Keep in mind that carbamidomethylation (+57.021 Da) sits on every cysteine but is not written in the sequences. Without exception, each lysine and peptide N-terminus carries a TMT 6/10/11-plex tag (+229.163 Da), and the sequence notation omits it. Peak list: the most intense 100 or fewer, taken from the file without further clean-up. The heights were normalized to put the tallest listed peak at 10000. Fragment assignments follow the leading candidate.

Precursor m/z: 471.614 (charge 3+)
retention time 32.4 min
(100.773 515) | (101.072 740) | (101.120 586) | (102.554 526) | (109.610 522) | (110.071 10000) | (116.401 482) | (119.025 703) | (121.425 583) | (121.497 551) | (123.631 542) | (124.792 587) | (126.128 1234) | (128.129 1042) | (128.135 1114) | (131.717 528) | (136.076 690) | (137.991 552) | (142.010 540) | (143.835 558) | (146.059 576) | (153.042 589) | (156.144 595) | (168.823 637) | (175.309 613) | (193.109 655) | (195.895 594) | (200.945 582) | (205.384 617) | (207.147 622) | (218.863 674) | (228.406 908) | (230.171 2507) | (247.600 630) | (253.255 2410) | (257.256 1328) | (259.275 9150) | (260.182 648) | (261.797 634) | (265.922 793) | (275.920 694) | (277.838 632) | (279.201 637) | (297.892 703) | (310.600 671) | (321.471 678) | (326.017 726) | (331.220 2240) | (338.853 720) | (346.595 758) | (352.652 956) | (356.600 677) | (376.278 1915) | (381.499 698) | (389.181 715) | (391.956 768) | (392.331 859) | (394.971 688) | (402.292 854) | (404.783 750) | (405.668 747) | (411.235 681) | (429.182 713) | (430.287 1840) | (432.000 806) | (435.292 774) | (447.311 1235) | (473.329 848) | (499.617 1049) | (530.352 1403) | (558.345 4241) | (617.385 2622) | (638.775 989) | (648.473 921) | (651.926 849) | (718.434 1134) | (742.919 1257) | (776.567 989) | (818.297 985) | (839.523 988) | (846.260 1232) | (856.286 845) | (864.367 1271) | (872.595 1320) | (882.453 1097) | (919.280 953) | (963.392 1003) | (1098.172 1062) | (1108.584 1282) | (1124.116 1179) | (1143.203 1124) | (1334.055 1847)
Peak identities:
376.278 → y1+ +K
473.329 → y2+ +P
530.352 → y3+ +G
617.385 → y4+ +S
718.434 → y5+ +T
331.220 → b1+ +T
430.287 → b2+ +V
558.345 → b3+ +Q
402.292 → a2+
101.072 → immonium Q
110.071 → immonium H
230.171 → tag ion
126.128 → reporter
128.129 → reporter
128.135 → reporter
Suggested sequence: TVQHTSGPK
Match probability: 99%
PTMs: only the fixed ones
Elemental formula: C56[13C]8H107N15[15N]2O18
Monoisotopic mass: 1411.8189 Da
Matched intensity: 32%
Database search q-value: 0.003
Organism: Mytilus galloprovincialis
Residues the ladder does not order: none

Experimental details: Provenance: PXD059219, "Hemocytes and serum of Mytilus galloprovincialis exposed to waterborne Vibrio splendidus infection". Origin (species): Mytilus galloprovincialis. Proteins were proteolysed with trypsin. MS/MS acquired on LTQ Orbitrap Elite.